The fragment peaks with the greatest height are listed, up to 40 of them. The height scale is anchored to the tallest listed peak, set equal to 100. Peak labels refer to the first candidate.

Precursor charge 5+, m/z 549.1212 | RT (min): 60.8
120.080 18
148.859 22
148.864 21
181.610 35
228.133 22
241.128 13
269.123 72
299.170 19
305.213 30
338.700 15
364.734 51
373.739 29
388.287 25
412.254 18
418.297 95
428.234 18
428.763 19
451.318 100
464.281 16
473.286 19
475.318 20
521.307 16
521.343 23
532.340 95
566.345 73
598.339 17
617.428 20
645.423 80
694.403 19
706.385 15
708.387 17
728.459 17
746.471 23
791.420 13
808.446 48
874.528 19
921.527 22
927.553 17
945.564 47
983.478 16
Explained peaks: y1 (451.318); y2 (566.345); y3 (694.403); y4 (808.446); y5 (921.527); b1 (418.297); b2 (475.318); b3 (532.340); b4 (645.423); b5 (746.471); b6 (874.528); b7 (945.564); y3-H2O^2 (338.700); y4-NH3 (791.420); b5-H2O (728.459); b7-H2O (927.553); a4 (617.428); int VQ (228.133); int PGN (269.123); int AVQ (299.170); int LAVQ (412.254); tag ion (305.213)
Candidate peptides: {"(tmtpro)-LGGLTQAPGNPVLAVQINQDK(tmtpro)": "firm, 99%"}
PTMs: a TMTpro tag on the N-terminus and a TMTpro tag on K21
Calculated monoisotopic mass: 2740.5733 Da
Matched intensity: 69%
Backbone bonds with an ion: 12 of 20
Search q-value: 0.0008
Taxon: Homo sapiens
Observed mass: 2740.570 Da

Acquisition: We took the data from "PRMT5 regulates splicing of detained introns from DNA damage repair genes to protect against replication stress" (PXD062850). The sample originates from Homo sapiens. Sample conditions: material: Merkel cell carcinoma cells. Proteins were cut into peptides with trypsin. How were the spectra acquired? On Orbitrap Eclipse, using HCD.